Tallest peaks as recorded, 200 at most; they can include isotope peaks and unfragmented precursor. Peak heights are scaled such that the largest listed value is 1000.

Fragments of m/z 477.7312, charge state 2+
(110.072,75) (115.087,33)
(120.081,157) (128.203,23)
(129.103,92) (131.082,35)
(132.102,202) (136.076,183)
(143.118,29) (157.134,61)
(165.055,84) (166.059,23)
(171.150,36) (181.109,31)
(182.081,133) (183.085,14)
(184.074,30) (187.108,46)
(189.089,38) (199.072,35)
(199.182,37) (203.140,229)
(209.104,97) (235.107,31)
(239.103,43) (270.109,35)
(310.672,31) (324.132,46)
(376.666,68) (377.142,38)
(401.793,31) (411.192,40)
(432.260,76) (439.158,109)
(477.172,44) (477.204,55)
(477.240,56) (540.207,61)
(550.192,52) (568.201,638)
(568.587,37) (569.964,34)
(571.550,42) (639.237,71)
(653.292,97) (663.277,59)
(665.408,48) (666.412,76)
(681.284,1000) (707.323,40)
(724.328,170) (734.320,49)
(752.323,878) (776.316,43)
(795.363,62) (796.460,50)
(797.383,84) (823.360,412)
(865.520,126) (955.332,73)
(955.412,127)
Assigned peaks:
| m/z | ion |
|---|---|
| 132.102 | y(1) |
| 203.140 | y(2) |
| 209.104 | b(2) |
| 324.132 | b(3) |
| 439.158 | b(4) |
| 568.201 | b(5) |
| 681.284 | b(6) |
| 752.323 | b(7) |
| 376.666 | b(7)^2 |
| 823.360 | b(8) |
| 550.192 | b(5)-18 |
| 663.277 | b(6)-18 |
| 181.109 | a(2) |
| 540.207 | a(5) |
| 653.292 | a(6) |
| 724.328 | a(7) |
| 795.363 | a(8) |
| 110.072 | H immonium |
ID: HADDELAAL
Estimated probability: 99%
Not ruled out: n/a
Calculated mass: 953.4454 Da
Explained intensity: 63%
Bonds covered: 7 of 8
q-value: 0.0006
From protein: Nestin (NES, P48681)
Protein positions: 55-63
Protein's organism: Homo sapiens

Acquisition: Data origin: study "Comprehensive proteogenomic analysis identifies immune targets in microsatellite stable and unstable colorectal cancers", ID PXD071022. Sample organism: Homo sapiens. Experimental condition: material: primary tumor tissue (colon); clinical group: colorectal adenocarcinoma; extract: HLA class I peptides (W6/32 immunoprecipitation). Keep in mind that nobody digested this sample with a protease before measuring it. Instrument: Orbitrap Ascend.